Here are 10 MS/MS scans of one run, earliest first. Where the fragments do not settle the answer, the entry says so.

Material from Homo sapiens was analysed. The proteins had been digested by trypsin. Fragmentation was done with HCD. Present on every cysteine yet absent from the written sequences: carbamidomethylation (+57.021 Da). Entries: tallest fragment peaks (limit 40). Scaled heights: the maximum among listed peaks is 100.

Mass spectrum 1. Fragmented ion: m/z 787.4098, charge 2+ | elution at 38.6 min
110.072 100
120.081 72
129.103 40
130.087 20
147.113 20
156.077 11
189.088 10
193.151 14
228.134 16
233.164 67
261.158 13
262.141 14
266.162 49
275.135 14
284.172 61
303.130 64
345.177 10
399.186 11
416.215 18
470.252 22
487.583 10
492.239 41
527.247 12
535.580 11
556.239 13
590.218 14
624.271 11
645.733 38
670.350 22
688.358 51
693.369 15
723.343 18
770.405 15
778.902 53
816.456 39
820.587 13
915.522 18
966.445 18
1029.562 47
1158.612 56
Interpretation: TSNLENVKFAWHK
Estimated confidence: 99%
Residues whose order the peaks leave open: T1-S2, F9-A10
Peak identities: 147.113 = y1 | 284.172 = y2 | 470.252 = y3 | 688.358 = y5 | 816.456 = y6 | 915.522 = y7 | 1029.562 = y8 | 1158.612 = y9 | 693.369 = y11²⁺ | 189.088 = b2 | 303.130 = b3 | 416.215 = b4 | 129.103 = y1-H2O | 130.087 = y1-NH3 | 266.162 = y2-H2O | 399.186 = b4-NH3 | 527.247 = b5-H2O | 275.135 = a3 | 778.902 = prec-NH3²⁺ | 228.134 = NL internal | 110.072 = H immonium | 120.081 = F immonium

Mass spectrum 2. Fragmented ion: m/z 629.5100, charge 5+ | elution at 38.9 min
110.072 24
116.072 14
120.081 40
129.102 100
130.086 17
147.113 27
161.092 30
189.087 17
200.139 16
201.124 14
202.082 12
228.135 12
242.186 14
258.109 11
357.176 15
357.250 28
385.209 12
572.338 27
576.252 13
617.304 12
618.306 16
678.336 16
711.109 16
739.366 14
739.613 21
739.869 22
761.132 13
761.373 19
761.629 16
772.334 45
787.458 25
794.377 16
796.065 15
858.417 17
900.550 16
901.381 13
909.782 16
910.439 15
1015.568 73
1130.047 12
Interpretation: TSNLENVKFAWHKETSSEYQSRMLEK via the M+1 peak
Estimated confidence: 35%
Alternatives: TSNLEN(deam)VKFAWHKETSSEYQSRMLEK 15%; TSN(deam)LENVKFAWHKETSSEYQSRMLEK 10%; something else 40%
Peak identities for the leading candidate: 147.113 = y1 | 794.377 = y13²⁺ | 858.417 = y14²⁺ | 618.306 = y15³⁺ | 909.782 = y22³⁺ | 189.087 = b2 | 129.102 = y1-H2O | 130.086 = y1-NH3 | 161.092 = a2 | 357.176 = NLE internal | 110.072 = H immonium | 120.081 = F immonium

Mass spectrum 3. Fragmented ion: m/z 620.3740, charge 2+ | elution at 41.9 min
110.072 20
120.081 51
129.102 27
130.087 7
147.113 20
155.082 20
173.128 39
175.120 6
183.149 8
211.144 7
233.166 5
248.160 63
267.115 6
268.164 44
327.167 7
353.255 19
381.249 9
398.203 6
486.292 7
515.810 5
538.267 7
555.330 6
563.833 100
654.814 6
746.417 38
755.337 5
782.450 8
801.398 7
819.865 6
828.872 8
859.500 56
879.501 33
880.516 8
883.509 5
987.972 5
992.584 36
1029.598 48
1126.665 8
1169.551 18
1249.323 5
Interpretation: LPGIIGRIGDTK
Estimated confidence: 99%
Residues whose order the peaks leave open: G6-D10
Peak identities: 147.113 = y1 | 248.160 = y2 | 746.417 = y7 | 859.500 = y8 | 1029.598 = y10 | 1126.665 = y11 | 563.833 = y11²⁺ | 211.144 = b2 | 268.164 = b3 | 381.249 = b4 | 992.584 = b10 | 129.102 = y1-H2O | 130.087 = y1-NH3 | 555.330 = y11-NH3²⁺ | 183.149 = a2 | 353.255 = a4 | 155.082 = PG internal

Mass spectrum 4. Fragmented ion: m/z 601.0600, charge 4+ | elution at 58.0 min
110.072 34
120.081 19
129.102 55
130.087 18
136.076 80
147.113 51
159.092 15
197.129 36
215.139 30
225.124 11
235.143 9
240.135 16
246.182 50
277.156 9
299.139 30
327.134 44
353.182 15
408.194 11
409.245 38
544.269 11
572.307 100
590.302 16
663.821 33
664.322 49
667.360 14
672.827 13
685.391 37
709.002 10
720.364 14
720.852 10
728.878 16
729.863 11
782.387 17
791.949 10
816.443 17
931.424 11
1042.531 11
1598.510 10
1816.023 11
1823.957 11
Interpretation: ELQKWDFIHM(ox)IQMLYYVK
Estimated confidence: 90%
Residues whose order the peaks leave open: E1-L2, Q3-M10, I11-Q12
Peak identities: 147.113 = y1 | 246.182 = y2 | 409.245 = y3 | 572.307 = y4 | 685.391 = y5 | 816.443 = y6 | 720.364 = y16³⁺ | 672.827 = b10²⁺ | 129.102 = y1-H2O | 130.087 = y1-NH3 | 225.124 = b2-H2O | 353.182 = b3-H2O | 667.360 = b5-H2O | 782.387 = b6-H2O | 1042.531 = b8-H2O | 590.302 = b9-H2O²⁺ | 663.821 = b10-H2O²⁺ | 664.322 = b10-NH3²⁺ | 720.852 = b11-NH3²⁺ | 215.139 = a2 | 277.156 = LY internal | 299.139 = YY-CO internal | 327.134 = YY internal | 408.194 = MLY internal | 110.072 = H immonium | 120.081 = F immonium | 136.076 = Y immonium | 159.092 = W immonium

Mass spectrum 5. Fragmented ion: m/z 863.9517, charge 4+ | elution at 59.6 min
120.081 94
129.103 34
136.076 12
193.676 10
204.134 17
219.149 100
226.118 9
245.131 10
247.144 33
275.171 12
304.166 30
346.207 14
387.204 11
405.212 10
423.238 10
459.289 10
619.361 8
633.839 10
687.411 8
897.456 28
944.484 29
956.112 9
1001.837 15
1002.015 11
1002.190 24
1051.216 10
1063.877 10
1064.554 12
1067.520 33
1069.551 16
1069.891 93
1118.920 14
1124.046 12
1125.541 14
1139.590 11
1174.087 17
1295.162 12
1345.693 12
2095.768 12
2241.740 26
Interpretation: VFGFSLITNKVIMDYESLEKANHEEVLAAGK
Estimated confidence: 90%
Residues whose order the peaks leave open: V1-F2, F4-V11, M13-D14, Y15-E19, K20-E24, E25-V26, G30-K31
Peak identities: 204.134 = y2 | 275.171 = y3 | 346.207 = y4 | 459.289 = y5 | 687.411 = y7 | 633.839 = y12²⁺ | 944.484 = y17²⁺ | 1067.520 = y19²⁺ | 1124.046 = y20²⁺ | 1069.551 = y29³⁺ | 247.144 = b2 | 304.166 = b3 | 129.103 = y1-H2O | 219.149 = a2 | 245.131 = IM internal | 405.212 = GFSL internal | 120.081 = F immonium | 136.076 = Y immonium

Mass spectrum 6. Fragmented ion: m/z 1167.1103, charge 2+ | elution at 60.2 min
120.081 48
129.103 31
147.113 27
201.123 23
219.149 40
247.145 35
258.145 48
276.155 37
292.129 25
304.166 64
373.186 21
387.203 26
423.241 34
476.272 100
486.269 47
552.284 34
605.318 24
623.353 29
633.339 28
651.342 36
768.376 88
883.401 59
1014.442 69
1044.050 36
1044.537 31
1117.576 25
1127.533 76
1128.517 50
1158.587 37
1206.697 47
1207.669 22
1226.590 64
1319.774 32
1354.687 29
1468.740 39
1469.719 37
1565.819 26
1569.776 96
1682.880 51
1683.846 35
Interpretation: VFGFSLITNKVIMDYESLEK
Estimated confidence: 99%
Residues whose order the peaks leave open: F4-L6, S17-L18
Peak identities: 147.113 = y1 | 276.155 = y2 | 476.272 = y4 | 605.318 = y5 | 768.376 = y6 | 883.401 = y7 | 1014.442 = y8 | 1127.533 = y9 | 1226.590 = y10 | 1354.687 = y11 | 1468.740 = y12 | 1569.776 = y13 | 1682.880 = y14 | 1044.050 = y18²⁺ | 1117.576 = y19²⁺ | 247.145 = b2 | 304.166 = b3 | 651.342 = b6 | 1206.697 = b11 | 1319.774 = b12 | 1565.819 = b14 | 129.103 = y1-H2O | 258.145 = y2-H2O | 633.339 = b6-H2O | 219.149 = a2 | 623.353 = a6 | 1158.587 = prec-NH3²⁺ | 201.123 = SL internal | 292.129 = GFS internal | 120.081 = F immonium

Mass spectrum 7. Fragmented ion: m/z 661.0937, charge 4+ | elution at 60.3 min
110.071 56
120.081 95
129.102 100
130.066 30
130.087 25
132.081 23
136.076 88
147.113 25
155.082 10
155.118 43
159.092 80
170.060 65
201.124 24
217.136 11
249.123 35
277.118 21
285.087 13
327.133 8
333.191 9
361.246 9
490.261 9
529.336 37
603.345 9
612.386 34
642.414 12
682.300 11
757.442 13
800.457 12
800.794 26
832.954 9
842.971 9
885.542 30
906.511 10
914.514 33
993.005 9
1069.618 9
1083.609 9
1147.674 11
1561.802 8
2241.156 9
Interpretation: WDFIHMIQM(ox)LYYVKDIPATLK
Estimated confidence: 75%
Alternatives: WDFIHM(ox)IQMLYYVKDIPATLK 15%
Peak identities for the leading candidate: 147.113 = y1 | 361.246 = y3 | 529.336 = y5 | 642.414 = y6 | 757.442 = y7 | 885.542 = y8 | 1147.674 = y10 | 906.511 = y15²⁺ | 129.102 = y1-H2O | 130.087 = y1-NH3 | 327.133 = YY internal | 110.071 = H immonium | 120.081 = F immonium | 136.076 = Y immonium | 159.092 = W immonium

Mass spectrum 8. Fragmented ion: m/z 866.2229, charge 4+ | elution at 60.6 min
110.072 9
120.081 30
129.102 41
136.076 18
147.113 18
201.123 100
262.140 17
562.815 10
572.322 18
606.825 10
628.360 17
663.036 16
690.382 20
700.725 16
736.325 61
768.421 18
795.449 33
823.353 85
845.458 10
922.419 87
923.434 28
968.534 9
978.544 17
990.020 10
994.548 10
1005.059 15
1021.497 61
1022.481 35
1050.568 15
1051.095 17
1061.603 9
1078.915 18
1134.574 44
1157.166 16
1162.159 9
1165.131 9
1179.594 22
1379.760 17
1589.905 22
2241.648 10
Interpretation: DIPATLKFFHSLLGTNAKM(ox)LIIVVSGSSGWDK
Estimated confidence: 90%
Residues whose order the peaks leave open: D1-L13, G14-I21, G26-W30
Peak identities: 147.113 = y1 | 262.140 = y2 | 736.325 = y7 | 823.353 = y8 | 922.419 = y9 | 1021.497 = y10 | 1134.574 = y11 | 990.020 = y19²⁺ | 129.102 = y1-H2O | 845.458 = y16-NH3²⁺ | 201.123 = a2 | 110.072 = H immonium | 120.081 = F immonium

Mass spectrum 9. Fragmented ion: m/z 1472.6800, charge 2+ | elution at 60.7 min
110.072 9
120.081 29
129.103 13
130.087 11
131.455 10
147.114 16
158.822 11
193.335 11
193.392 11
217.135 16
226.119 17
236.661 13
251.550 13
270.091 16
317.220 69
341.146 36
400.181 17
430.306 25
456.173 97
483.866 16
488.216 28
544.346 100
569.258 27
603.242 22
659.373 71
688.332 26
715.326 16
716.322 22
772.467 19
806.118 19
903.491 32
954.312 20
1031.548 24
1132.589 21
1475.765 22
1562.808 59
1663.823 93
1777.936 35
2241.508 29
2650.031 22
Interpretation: FPQDDLCQ(deam)YITSDDLTQMLDNLGLK
Estimated confidence: 85%
Alternatives: FPQDDLCQYITSDDLTQMLDNLGLK via the M+1 peak 15%
Residues whose order the peaks leave open: F1-D4, C7-I10, T11-S12, D13-L15, G23-L24
Peak identities for the leading candidate: 147.114 = y1 | 317.220 = y3 | 430.306 = y4 | 544.346 = y5 | 659.373 = y6 | 772.467 = y7 | 903.491 = y8 | 1031.548 = y9 | 1132.589 = y10 | 1475.765 = y13 | 1663.823 = y15 | 488.216 = b4 | 603.242 = b5 | 716.322 = b6 | 129.103 = y1-H2O | 130.087 = y1-NH3 | 217.135 = a2 | 688.332 = a6 | 226.119 = PQ internal | 341.146 = PQD internal | 400.181 = DNLG internal | 456.173 = PQDD internal | 569.258 = PQDDL internal | 120.081 = F immonium

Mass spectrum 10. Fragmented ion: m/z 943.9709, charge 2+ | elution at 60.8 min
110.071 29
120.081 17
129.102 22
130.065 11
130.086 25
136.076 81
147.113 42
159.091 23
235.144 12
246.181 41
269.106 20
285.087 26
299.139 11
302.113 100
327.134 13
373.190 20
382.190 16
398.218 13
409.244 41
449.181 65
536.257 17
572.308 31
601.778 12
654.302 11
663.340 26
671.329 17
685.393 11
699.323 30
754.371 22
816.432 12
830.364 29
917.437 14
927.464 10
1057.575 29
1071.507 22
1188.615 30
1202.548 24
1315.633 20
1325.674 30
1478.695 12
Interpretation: WDFIHMIQMLYYVK
Estimated confidence: 99%
Residues whose order the peaks leave open: W1-D2, I7-Q8
Peak identities: 147.113 = y1 | 246.181 = y2 | 409.244 = y3 | 572.308 = y4 | 685.393 = y5 | 816.432 = y6 | 1057.575 = y8 | 1188.615 = y9 | 1325.674 = y10 | 663.340 = y10²⁺ | 302.113 = b2 | 449.181 = b3 | 699.323 = b5 | 830.364 = b6 | 1071.507 = b8 | 536.257 = b8²⁺ | 1202.548 = b9 | 601.778 = b9²⁺ | 1315.633 = b10 | 1478.695 = b11 | 129.102 = y1-H2O | 130.086 = y1-NH3 | 927.464 = y7-NH3 | 671.329 = a5 | 269.106 = HM internal | 299.139 = YY-CO internal | 327.134 = YY internal | 373.190 = MIQ internal | 382.190 = IHM internal | 398.218 = FIH internal | 110.071 = H immonium | 120.081 = F immonium | 136.076 = Y immonium | 159.091 = W immonium